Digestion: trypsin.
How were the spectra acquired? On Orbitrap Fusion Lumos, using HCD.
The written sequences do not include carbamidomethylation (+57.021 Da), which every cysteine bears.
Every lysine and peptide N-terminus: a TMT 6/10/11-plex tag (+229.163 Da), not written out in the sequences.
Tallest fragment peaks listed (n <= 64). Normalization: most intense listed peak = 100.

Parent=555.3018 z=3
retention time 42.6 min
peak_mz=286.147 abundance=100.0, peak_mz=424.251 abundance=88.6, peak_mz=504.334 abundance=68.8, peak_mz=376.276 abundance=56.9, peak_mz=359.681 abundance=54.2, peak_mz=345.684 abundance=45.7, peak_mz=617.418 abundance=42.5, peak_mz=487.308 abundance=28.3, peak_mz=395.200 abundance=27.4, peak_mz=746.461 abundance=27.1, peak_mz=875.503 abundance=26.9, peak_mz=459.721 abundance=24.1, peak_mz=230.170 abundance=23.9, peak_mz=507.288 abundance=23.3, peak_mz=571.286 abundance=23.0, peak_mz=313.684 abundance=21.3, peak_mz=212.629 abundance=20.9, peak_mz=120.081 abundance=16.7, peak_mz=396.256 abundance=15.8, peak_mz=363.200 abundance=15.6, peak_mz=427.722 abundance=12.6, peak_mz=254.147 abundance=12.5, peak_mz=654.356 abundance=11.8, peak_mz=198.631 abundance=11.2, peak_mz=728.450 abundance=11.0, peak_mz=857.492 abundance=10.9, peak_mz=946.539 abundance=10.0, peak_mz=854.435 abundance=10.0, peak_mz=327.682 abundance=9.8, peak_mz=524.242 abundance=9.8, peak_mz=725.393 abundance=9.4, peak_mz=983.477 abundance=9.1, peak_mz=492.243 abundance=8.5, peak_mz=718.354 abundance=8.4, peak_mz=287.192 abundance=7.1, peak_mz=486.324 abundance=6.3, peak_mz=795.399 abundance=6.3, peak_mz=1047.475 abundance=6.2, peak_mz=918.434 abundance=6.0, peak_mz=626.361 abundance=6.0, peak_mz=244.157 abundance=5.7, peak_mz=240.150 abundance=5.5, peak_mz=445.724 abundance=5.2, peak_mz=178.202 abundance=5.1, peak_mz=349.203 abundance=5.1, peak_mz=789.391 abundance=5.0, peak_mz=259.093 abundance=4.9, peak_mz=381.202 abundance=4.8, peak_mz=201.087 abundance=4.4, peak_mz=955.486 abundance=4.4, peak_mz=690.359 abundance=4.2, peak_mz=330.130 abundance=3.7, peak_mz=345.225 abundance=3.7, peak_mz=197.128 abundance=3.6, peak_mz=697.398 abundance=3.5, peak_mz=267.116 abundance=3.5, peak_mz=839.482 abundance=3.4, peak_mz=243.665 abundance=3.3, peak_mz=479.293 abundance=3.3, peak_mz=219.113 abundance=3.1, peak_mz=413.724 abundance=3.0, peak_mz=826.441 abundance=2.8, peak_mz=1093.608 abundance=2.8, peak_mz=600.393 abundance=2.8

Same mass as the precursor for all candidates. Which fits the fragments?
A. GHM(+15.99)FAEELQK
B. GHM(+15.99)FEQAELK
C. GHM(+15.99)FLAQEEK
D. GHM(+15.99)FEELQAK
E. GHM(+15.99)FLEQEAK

GHM(+15.99)FAEELQK, choice A. How many b and y ions match? 20 for A, 11 for B, 10 for C, 10 for D and 10 for E.

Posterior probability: 99%
Interpreted peaks: 120.081: imm. F; 201.087: internal AE; 212.629: b2 2+; 219.113: internal FA; 230.170: whole tag; 244.157: y2-NH3 2+; 259.093: internal EE; 286.147: b3 2+; 287.192: b1; 330.130: internal AEE; 359.681: b4 2+; 376.276: y1; 395.200: b5 2+; 396.256: a2; 424.251: b2; 459.721: b6 2+; 486.324: y2-H2O; 487.308: y2-NH3; 504.334: y2; 507.288: b3-CH4SO; 524.242: b7 2+; 571.286: b3; 600.393: y3-NH3; 617.418: y3; 654.356: b4-CH4SO; 690.359: a4; 718.354: b4; 725.393: b5-CH4SO; 728.450: y4-H2O; 746.461: y4; 789.391: b5; 854.435: b6-CH4SO; 857.492: y5-H2O; 875.503: y5; 918.434: b6; 946.539: y6; 983.477: b7-CH4SO; 1047.475: b7; 1093.608: y7